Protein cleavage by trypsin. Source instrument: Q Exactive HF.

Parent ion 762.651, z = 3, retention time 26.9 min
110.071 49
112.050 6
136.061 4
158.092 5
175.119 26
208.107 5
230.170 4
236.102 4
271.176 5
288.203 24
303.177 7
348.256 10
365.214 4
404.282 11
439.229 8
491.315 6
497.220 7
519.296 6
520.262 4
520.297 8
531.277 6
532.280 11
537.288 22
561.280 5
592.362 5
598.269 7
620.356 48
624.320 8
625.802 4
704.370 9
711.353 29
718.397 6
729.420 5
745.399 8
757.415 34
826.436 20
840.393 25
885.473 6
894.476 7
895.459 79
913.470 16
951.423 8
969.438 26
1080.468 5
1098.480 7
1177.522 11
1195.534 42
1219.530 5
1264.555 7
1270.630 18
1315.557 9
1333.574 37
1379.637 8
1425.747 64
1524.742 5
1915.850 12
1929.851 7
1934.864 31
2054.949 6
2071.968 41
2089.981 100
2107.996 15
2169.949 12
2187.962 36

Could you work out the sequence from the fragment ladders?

The precursor at m/z 762.651 with charge 3+ has a neutral mass of 2284.931 Da.

Beginning at water plus a proton (19.018), read the y ions from the C-terminus:
y1 175.119: +156.101 = R
y2 303.177: +128.058 = Q
y4 537.288: +234.111 = tentatively A + Y, or F + S, or H + P, order unknown
y5 624.320: +87.032 = S
y6 711.353: +87.033 = S
y7 840.393: +129.040 = E
y8 969.438: +129.045 = E
y9 1098.480: +129.042 = E
y10 1195.534: +97.054 = P
MH+ minus the last y ion: 1090.40 = unidentified residues

The b ladder begins at 1.007 (a proton) and is read from the N-terminus:
b1 404.282: +403.275 = V with the terminal +304.21
b2 491.315: +87.033 = S
b3 620.356: +129.041 = E
b4 757.415: +137.059 = H

Given the precursor mass, the b ion at 757.415 and the y ion at 1195.534 break bonds that are 334.00 apart: unidentified residues

Partial sequence: [TMTpro]-VSEH(334.00 Da)PEEESS(234.111 Da)QR.

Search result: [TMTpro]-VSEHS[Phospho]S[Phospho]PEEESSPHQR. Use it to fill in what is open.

The gap of 334.00 is S[Phospho]S[Phospho], calculated 333.997.
The gap of 234.111 is PH, calculated 234.112.
Total: 2284.932 Da calculated, 2284.931 Da from the precursor.

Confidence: 0.99
Ion assignments: 110.071 imm. H, 620.356 b3, 1195.534 y10, 757.415 b4, 711.353 y6, 175.119 y1, 969.438 y8, 840.393 y7, 537.288 y4, 826.436 b5-H3PO4, 404.282 b1, 1177.522 y10-H2O, 951.423 y8-H2O, 624.320 y5, 497.220 b6-H3PO4++, 303.177 y2, 1264.555 y11-H3PO4, 598.269 y10++, 1098.480 y9, 491.315 b2, 1219.530 b8-H3PO4, 158.092 y1-NH3, 592.362 a3, 1080.468 y9-H2O, 729.420 a4, 520.262 y4-NH3